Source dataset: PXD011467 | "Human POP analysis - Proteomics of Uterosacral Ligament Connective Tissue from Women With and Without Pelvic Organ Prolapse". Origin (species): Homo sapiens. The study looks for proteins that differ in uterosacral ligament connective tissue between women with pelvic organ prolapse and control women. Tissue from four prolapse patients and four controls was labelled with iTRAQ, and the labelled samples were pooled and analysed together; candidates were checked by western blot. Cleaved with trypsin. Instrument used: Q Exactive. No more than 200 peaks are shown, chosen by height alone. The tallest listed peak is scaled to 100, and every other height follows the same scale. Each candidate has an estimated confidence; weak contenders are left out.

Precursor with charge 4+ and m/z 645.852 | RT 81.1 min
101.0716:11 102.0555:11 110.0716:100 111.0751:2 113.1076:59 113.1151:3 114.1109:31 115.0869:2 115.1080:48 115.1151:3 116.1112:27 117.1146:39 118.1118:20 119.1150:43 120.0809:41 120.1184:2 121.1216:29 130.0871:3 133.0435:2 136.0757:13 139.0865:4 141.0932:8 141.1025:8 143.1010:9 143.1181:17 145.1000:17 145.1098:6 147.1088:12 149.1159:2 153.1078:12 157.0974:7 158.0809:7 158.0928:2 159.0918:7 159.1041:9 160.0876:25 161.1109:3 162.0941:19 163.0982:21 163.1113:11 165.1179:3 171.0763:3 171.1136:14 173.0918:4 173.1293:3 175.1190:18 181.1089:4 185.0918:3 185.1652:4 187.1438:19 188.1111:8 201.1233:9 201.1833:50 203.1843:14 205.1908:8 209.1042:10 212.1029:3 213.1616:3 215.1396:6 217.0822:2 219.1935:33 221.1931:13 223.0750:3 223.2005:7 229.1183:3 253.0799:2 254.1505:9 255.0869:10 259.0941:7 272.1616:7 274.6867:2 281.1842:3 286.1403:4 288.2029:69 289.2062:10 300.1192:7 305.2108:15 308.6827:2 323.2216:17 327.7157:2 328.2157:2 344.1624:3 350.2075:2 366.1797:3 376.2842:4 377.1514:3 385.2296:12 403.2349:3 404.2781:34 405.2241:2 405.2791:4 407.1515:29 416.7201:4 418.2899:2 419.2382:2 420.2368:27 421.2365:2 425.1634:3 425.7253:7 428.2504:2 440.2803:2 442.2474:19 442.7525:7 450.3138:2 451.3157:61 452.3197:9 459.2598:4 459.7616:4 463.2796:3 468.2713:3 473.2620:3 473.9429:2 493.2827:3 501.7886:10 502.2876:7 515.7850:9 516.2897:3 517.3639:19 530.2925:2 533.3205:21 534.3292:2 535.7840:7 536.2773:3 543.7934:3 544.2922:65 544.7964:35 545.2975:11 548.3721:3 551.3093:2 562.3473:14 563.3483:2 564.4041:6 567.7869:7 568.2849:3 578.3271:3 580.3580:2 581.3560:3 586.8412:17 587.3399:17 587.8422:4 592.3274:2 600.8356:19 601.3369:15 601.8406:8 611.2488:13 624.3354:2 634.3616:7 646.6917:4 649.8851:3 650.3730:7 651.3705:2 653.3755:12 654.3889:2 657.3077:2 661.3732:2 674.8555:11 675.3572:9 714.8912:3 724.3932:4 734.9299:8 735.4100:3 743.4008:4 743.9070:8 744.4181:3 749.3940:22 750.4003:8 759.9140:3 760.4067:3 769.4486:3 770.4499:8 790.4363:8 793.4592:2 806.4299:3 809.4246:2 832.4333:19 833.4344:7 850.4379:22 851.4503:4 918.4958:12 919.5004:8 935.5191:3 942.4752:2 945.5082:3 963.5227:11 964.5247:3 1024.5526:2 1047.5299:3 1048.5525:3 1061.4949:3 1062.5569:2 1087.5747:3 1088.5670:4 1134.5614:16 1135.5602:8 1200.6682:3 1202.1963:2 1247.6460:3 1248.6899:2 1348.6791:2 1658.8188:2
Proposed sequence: (+304.21)-DITDTLVAVTISEGAHHLDLR [almost certain]
PTMs: an iTRAQ 8-plex tag on the N-terminus | Matched intensity: 40% | Bonds covered: 18 of 20 | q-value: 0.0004 | Protein match: Lysosomal Pro-X carboxypeptidase (PRCP, P42785) | Position in protein: 440-460
Peak identities: y1 175.1190 | y2 288.2029 | y3 403.2349 | y5 653.3755 | y6 790.4363 | y8 918.4958 | y9 1047.5299 | y10 1134.5614 | y10²⁺ 567.7869 | y11 1247.6460 | y11²⁺ 624.3354 | y12 1348.6791 | y12²⁺ 674.8555 | y13²⁺ 724.3932 | y14²⁺ 759.9140 | y15²⁺ 809.4246 | y19²⁺ 1024.5526 | b1 420.2368 | b2 533.3205 | b3 634.3616 | b4 749.3940 | b5 850.4379 | b6 963.5227 | y1-NH3 158.0928 | b5-H2O 832.4333 | b6-H2O 945.5082 | int AVT-H2O 254.1505 | int AVT 272.1616 | int HLD 366.1797 | imm. E 102.0555 | imm. H 110.0716 | whole tag 305.2108 | reporter ion 113.1076 | reporter ion 113.1151 | reporter ion 114.1109 | reporter ion 115.1080 | reporter ion 115.1151 | reporter ion 116.1112 | reporter ion 117.1146 | reporter ion 118.1118 | reporter ion 119.1150 | reporter ion 120.1184 | reporter ion 121.1216 | imm. H 13C 111.0751 | y2 13C 289.2062 | b1 13C 421.2365 | y10²⁺ 13C 568.2849 | y12²⁺ 13C 675.3572 | b4 13C 750.4003 | b5-H2O 13C 833.4344 | y8 13C 919.5004 | b6 13C 964.5247 | y10 13C 1135.5602